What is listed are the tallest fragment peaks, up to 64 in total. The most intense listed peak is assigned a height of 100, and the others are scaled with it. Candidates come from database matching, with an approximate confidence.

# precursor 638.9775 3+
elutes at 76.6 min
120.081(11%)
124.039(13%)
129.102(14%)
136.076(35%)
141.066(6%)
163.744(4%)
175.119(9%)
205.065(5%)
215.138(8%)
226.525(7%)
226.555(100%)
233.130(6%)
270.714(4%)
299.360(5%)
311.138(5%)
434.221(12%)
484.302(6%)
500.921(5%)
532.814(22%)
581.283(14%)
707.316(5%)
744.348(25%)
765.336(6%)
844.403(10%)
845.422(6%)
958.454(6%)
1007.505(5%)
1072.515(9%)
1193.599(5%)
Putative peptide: YTGHNLSALDVYFAMGR [strong, 90%]
Formula: C86H127N23O25S
Theoretical neutral mass: 1913.9094 Da
Intensity explained: 35%
Bond coverage: 7 of 16
Order not shown by the fragments: Y1-A8, A14-G16
Explained peaks: 136.076 immonium Y, 744.348 y6, 581.283 y5, 434.221 y4, 120.081 immonium F, 844.403 b8, 175.119 y1, 1072.515 b10, 958.454 y8

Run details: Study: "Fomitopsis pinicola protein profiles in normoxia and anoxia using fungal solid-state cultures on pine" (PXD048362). Sample organism: Fomitopsis pinicola. Protein cleavage by trypsin. Acquisition was done on Orbitrap Exploris 480.